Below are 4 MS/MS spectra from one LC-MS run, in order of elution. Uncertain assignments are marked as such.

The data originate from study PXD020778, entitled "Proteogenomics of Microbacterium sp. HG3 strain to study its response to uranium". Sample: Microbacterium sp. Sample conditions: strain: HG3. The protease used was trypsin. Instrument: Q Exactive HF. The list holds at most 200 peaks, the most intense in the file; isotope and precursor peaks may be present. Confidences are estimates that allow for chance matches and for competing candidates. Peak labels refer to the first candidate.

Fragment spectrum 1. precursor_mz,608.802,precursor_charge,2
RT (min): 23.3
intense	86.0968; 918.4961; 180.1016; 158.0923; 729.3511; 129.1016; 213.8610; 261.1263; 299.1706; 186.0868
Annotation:
imm(L/I)	86.0968
y1-NH3	158.0923
b2	261.1263
y7	729.3511
Rank 1: LM[+15.9949]NLSPDTGPR
P(correct): 60%
Competing matches: something else, 40%

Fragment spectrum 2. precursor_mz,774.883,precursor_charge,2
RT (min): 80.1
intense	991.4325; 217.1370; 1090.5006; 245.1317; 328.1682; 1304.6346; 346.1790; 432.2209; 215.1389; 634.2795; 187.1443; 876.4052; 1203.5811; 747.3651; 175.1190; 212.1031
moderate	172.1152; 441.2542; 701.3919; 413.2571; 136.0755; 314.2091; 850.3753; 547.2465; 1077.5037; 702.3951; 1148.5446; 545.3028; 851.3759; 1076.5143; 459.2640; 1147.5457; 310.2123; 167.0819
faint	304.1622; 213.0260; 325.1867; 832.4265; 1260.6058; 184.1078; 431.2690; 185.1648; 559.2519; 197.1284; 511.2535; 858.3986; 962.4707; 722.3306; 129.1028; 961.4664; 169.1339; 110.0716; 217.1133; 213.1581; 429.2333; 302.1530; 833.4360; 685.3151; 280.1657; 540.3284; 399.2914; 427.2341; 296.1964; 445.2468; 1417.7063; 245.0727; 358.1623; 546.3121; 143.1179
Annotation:
y1	175.1190
int. LV-CO	185.1648
int. LT-CO	187.1443
int. LT-H2O	197.1284
int. LV	213.1581
int. LT	215.1389
a2	217.1370
b2	245.1317
int. TLV-H2O	296.1964
y2	304.1622
int. TLV	314.2091
b3-H2O	328.1682
b3	346.1790
int. DEL	358.1623
int. TLVD	429.2333
a4	431.2690
y3	432.2209
b4-H2O	441.2542
b4	459.2640
y4	547.2465
y5	634.2795
y6	747.3651
y7-H2O	858.3986
y7	876.4052
y8	991.4325
y9	1090.5006
y10	1203.5811
y11	1304.6346
y12	1417.7063
Rank 1: MLTLVDELSDQER
P(correct): 99%
Mods: none
Looks chimeric with: M[+15.9949]PSAVGYQPNLADEMGVLQER, charge 3, m/z 774.37; its peaks: y4 545.3028, b6 559.2519, y6 701.3919, b8 850.3753, y10 1147.5457

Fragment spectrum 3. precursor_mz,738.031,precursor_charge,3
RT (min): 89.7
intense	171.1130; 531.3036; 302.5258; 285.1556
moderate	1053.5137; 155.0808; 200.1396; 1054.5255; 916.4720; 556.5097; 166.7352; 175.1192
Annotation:
b2	171.1130
y1	175.1192
y4	531.3036
y8	916.4720
y9	1053.5137
y9 iso1	1054.5255
Rank 1: GLEAEGFAVDVAHNGVDGLWR
P(correct): 90%
Mods: none

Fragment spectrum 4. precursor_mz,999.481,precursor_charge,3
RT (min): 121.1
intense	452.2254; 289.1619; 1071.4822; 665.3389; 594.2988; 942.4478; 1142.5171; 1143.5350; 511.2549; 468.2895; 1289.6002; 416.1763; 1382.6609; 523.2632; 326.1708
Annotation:
y3	289.1619
int. PVE	326.1708
y4	452.2254
b6-H2O	511.2549
y5	523.2632
y6	594.2988
y7	665.3389
y9	942.4478
y10	1071.4822
y11	1142.5171
y12	1289.6002
b15	1382.6609
Rank 1: AALDGTPVSAIVGDDPVEFAENYAAAYGGR
P(correct): 60%
Competing matches: AAIDGTPVSAIVGDDPVEFAENYAAAYGGR, 25%
The sequence fits with Ile and with Leu.